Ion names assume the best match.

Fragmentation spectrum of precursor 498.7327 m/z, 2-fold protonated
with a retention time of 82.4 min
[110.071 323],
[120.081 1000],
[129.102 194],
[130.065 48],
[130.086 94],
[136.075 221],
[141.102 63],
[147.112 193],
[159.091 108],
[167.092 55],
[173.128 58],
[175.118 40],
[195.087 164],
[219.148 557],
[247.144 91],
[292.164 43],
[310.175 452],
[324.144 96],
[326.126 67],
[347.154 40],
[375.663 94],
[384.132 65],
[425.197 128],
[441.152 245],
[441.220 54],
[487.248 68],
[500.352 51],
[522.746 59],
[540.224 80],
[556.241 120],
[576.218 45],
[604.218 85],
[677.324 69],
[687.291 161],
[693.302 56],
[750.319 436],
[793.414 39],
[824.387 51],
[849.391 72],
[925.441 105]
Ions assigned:
y1: 147.112
y2: 310.175
y3: 425.197
y4: 556.241
y5: 693.302
y5++: 347.154
y6: 750.319
y6++: 375.663
y7: 849.391
b2: 247.144
b4: 441.220
b6: 687.291
y1-H2O: 129.102
y1-NH3: 130.086
y2-H2O: 292.164
a2: 219.148
int GH-CO: 167.092
int GH: 195.087
int GHM: 326.126
int HMD: 384.132
int GHMD: 441.152
imm H: 110.071
imm F: 120.081
imm Y: 136.075
Leading candidate: FVGHMDYK, 99%
Elemental formula: C46H65N11O12S | Matched intensity: 82% | Backbone bonds with an ion: 7 of 7 | Protein match: GTP-binding protein 4 (GTPBP4, Q9BZE4) | Position in protein: 206-213

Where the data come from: Species: Homo sapiens. Sample details: material: cultured cells; method: SILAC triplex (light, medium, heavy), Q Exactive HCD DDA; mixed cell types: embryonic stem cells, embryonic stem cell-derived MSC, bone marrow-derived MSC; extract: chromatin-bound protein fraction; fraction: 8. The spectra were recorded with HCD fragmentation.